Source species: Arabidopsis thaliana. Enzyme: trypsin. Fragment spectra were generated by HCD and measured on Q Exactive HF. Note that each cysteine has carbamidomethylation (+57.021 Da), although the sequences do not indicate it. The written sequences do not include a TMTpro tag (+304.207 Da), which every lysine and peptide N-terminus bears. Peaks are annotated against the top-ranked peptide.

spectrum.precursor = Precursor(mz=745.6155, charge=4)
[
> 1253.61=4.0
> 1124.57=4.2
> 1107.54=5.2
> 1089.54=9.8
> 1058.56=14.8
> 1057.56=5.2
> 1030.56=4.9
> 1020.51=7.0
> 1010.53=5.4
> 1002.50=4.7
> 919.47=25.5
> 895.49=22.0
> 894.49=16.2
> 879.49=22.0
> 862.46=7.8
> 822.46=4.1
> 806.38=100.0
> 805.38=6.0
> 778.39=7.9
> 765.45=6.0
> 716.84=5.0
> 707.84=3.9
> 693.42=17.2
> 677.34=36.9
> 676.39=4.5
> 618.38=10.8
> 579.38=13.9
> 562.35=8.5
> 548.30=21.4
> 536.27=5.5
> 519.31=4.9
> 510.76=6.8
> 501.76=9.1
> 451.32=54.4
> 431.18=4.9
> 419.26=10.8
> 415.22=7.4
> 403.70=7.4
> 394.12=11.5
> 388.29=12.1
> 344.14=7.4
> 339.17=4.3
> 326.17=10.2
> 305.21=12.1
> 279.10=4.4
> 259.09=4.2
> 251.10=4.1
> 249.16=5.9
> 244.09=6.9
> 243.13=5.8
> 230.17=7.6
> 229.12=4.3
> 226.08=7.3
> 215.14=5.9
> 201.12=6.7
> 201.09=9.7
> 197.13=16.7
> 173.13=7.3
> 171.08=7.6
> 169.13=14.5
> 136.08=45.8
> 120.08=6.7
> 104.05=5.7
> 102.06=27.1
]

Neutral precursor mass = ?
It is 2978.433 Da, since (m/z − 1.00728) × 4 gives that value.

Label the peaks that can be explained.
y1 +K at 451.32, y2 +Q at 579.38, y3 +N at 693.42, y4 +E at 822.46, y5 +G at 879.49, y6 +M at 1010.53, y7 +N at 1124.57, y8 +E at 1253.61, b1 +N at 419.26, b2 +E at 548.30, b3 +E at 677.34, b4 +E at 806.38, b5 +L at 919.47, b6 +T at 1020.51, b7 +S at 1107.54, y2-NH3 at 562.35, y3-NH3 at 676.39, y5-NH3 at 862.46, b6-H2O at 1002.50, b7-H2O at 1089.54, a4 at 778.39, internal-SL-CO at 173.13, internal-LT-H2O at 197.13, internal-SL at 201.12, internal-LT at 215.14, internal-EN-H2O at 226.08, internal-LD at 229.12, internal-EL at 243.13, internal-EN at 244.09, internal-DY-CO at 251.10, internal-EE at 259.09, internal-DY at 279.10, internal-LDD at 344.14, internal-DDY at 394.12, internal-SLDD at 431.18, immonium E at 102.06, immonium M at 104.05, immonium Y at 136.08, whole tag at 305.21

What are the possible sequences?
NEEELTSLDDYIENMGENQK (prob. 0.99)

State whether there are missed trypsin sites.
The peptide contains none.

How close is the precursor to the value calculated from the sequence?
Referenced to the computed m/z of 745.6151, the error is +0.6 ppm.

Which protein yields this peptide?
Heat shock protein 90-5, chloroplastic (HSP90-5, Q9SIF2), residues 513 to 532; number of other genes with the same peptide: 2.

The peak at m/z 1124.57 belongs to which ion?
Peak at m/z 1124.57, assigned y7: the last 7 residues (NMGENQK), charge 1+.